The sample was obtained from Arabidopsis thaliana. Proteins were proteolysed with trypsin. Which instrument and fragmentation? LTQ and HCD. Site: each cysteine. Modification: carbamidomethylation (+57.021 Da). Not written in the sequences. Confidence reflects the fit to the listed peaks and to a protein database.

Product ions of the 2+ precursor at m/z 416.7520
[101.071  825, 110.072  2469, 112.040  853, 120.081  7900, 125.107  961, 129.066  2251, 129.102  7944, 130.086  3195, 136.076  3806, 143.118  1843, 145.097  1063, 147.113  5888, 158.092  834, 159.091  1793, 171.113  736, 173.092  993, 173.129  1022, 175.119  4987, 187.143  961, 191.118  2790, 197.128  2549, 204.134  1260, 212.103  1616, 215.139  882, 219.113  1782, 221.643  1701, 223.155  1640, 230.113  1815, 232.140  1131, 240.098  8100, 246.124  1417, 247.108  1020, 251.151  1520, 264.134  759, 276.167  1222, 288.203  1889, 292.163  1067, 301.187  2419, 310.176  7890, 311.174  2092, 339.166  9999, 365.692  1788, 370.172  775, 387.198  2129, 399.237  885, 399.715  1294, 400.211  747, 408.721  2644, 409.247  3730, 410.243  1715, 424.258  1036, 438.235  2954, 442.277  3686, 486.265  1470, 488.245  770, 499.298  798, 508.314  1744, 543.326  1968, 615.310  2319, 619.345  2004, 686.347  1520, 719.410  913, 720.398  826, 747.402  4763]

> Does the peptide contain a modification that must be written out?
None.

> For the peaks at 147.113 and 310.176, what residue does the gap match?
The difference is 163.063, which corresponds to tyrosine (Y), residue mass 163.063.

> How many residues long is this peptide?
Number of residues: 7.

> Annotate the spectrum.
147.11 is y1 +K, 310.18 is y2 +Y, 409.25 is y3 +V, 197.13 is b2 +VP, 311.17 is b3 +N, 424.26 is b4 +I, 129.10 is y1-18, 130.09 is y1-17, 619.35 is y5-17, 136.08 is imm(Y)

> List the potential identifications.
- VPNIVYK (near certain, 99%)